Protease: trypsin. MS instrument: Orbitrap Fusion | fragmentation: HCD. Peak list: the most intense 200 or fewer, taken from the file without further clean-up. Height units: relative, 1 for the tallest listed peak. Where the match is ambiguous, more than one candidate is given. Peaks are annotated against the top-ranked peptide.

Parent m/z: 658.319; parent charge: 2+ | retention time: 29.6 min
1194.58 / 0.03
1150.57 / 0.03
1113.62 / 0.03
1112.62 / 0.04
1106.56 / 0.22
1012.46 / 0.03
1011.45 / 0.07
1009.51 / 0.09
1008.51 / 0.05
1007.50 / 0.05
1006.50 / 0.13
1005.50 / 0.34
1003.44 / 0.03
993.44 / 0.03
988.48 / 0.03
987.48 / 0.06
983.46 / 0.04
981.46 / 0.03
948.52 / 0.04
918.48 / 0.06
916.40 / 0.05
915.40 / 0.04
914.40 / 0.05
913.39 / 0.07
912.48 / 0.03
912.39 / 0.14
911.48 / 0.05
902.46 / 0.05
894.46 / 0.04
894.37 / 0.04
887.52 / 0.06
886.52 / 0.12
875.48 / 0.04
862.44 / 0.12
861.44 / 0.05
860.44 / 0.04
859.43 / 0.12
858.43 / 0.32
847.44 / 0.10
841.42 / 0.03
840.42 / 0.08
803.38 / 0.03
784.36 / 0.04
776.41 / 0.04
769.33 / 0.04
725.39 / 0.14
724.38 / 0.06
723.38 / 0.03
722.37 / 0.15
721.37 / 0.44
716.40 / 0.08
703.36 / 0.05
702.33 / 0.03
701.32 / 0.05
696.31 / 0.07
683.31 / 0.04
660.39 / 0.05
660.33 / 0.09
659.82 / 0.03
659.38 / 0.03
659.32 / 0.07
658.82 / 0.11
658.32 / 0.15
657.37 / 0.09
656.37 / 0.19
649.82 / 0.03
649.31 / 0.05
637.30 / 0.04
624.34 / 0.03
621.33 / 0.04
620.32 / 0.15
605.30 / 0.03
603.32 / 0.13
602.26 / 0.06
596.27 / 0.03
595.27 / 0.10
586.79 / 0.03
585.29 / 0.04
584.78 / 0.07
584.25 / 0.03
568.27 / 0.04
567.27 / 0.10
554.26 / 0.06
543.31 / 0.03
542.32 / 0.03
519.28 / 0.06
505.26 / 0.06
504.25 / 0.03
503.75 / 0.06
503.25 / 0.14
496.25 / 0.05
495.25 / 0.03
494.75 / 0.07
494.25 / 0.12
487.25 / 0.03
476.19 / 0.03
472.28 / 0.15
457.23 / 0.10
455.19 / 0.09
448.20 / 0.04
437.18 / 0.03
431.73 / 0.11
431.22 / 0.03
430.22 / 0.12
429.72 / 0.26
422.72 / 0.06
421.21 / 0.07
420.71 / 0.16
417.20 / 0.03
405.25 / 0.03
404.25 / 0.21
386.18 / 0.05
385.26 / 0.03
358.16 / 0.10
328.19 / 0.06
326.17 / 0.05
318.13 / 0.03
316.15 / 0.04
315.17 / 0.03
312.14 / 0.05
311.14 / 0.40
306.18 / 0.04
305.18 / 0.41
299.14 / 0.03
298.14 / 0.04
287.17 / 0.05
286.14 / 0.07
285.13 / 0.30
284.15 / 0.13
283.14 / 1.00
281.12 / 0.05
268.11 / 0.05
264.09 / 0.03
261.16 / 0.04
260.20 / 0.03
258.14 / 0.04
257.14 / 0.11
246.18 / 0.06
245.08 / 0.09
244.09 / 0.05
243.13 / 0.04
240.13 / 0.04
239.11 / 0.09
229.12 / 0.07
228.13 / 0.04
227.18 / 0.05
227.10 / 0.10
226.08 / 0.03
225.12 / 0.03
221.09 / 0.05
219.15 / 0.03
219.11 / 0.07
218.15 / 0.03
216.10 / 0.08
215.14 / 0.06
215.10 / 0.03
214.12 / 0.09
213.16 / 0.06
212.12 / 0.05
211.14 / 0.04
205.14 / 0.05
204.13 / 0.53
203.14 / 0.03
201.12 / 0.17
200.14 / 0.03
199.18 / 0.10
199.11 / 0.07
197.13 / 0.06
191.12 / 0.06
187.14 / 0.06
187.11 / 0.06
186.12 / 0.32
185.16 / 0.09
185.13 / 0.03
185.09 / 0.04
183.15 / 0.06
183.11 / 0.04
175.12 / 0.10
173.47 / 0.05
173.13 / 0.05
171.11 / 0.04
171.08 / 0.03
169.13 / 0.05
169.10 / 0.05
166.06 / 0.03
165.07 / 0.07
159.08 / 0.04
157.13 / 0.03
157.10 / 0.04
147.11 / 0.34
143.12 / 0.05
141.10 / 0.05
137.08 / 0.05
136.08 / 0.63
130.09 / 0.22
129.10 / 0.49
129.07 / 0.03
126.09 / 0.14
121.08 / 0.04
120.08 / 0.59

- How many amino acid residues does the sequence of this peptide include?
  A total of 11 residues.

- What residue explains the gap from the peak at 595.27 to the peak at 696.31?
  The peaks are 101.04 apart, matching threonine (T) with residue mass 101.05.

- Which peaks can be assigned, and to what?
    120.08 imm F
  121.08 imm F isotope
  129.10 y1-H2O+
  130.09 y1-NH3+
  136.08 imm Y
  137.08 imm Y isotope
  147.11 y1+
  159.08 internal TG
  173.13 internal VT-CO
  183.11 internal VT-H2O
  186.12 y2-H2O+
  187.11 y2-NH3+
  201.12 internal VT
  204.13 y2+
  205.14 y2+ isotope
  215.10 internal DV
  239.11 internal HT
  240.13 internal VTG-H2O
  257.14 internal FH-CO
  258.14 internal VTG
  283.14 a2+
  284.15 a2+ isotope
  285.13 internal FH
  286.14 internal FH isotope
  287.17 y3-H2O+
  298.14 internal TDV-H2O
  305.18 y3+
  306.18 y3+ isotope
  311.14 b2+
  312.14 b2+ isotope
  316.15 internal TDV
  318.13 internal TTD
  386.18 internal FHT
  404.25 y4+
  405.25 y4+ isotope
  417.20 internal TTDV
  420.71 y8-H2O++
  421.21 y8-H2O++ isotope
  429.72 y8++
  430.22 y8++ isotope
  448.20 internal YFH
  455.19 internal HTTD
  494.25 y9-H2O++
  494.75 y9-H2O++ isotope
  495.25 y9-H2O++ 2nd isotope
  503.25 y9++
  503.75 y9++ isotope
  504.25 y9++ 2nd isotope
  519.28 y5+
  567.27 a4+
  568.27 a4+ isotope
  584.78 y10++
  585.29 y10++ isotope
  595.27 b4+
  596.27 b4+ isotope
  620.32 y6+
  621.33 y6+ isotope
  649.31 prec-H2O++
  649.82 prec-H2O++ isotope
  658.32 prec++
  658.82 prec++ isotope
  659.32 prec++ 2nd isotope
  659.82 prec++ 3rd isotope
  696.31 b5+
  703.36 y7-H2O+
  721.37 y7+
  722.37 y7+ isotope
  723.38 y7+ 2nd isotope
  840.42 y8-H2O+
  841.42 y8-H2O+ isotope
  858.43 y8+
  859.43 y8+ isotope
  860.44 y8+ 2nd isotope
  894.37 b7-H2O+
  912.39 b7+
  913.39 b7+ isotope
  983.46 a8+
  987.48 y9-H2O+
  988.48 y9-H2O+ isotope
  993.44 b8-H2O+
  1005.50 y9+
  1006.50 y9+ isotope
  1007.50 y9+ 2nd isotope
  1008.51 y9+ 3rd isotope
  1011.45 b8+
  1012.46 b8+ isotope

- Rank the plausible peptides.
  FYFHTTDVTGK, probability 99%

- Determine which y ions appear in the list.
  y1, y2, y3, y4, y5, y6, y7, y8, y9 and y10.